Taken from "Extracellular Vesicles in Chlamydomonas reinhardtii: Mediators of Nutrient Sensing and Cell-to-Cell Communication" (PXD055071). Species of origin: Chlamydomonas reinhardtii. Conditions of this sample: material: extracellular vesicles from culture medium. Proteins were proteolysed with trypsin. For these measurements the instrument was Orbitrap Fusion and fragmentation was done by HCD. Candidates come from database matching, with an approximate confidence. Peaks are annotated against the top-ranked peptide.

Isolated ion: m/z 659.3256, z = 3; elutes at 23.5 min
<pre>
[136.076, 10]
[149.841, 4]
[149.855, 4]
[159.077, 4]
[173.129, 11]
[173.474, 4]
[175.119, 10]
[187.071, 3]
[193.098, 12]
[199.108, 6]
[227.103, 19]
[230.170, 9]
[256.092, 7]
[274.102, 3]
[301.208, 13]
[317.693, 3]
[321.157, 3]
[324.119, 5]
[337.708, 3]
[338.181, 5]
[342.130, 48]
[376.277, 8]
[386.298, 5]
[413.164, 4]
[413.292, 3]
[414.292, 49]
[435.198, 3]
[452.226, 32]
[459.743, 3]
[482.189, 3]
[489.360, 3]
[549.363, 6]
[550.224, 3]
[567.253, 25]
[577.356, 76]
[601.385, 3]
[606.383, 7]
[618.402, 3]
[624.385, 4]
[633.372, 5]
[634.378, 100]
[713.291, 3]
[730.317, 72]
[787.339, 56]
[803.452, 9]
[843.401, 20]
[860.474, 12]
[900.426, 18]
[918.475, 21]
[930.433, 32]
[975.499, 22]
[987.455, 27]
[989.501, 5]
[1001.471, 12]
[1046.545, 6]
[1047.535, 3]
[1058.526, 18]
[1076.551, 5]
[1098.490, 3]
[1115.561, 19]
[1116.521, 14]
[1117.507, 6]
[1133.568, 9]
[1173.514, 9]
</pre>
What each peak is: 175.119 is y1+, 338.181 is y2+, 452.226 is y3+, 567.253 is y4+, 730.317 is y5+, 843.401 is y6+, 930.433 is y7+, 1001.471 is y8+, 1173.514 is y9+, 301.208 is b1+, 414.292 is b2+, 577.356 is b3+, 803.452 is b5+, 975.499 is b6+, 1046.545 is b7+, 1133.568 is b8+, 321.157 is y2-NH3+, 435.198 is y3-NH3+, 550.224 is y4-NH3+, 713.291 is y5-NH3+, 1115.561 is b8-H2O+, 386.298 is a2+, 549.363 is a3+, 159.077 is internal-AS, 199.108 is internal-PE-CO, 227.103 is internal-PE, 136.076 is immonium Y, 230.170 is tag ion
Proposed peptide: (tmt)-ALYPED(cam)ASIYDNYR - 60%; else (tmt)-ALYPE(cam)DASIYDNYR - 10%
Neutral mass: 1974.955 Da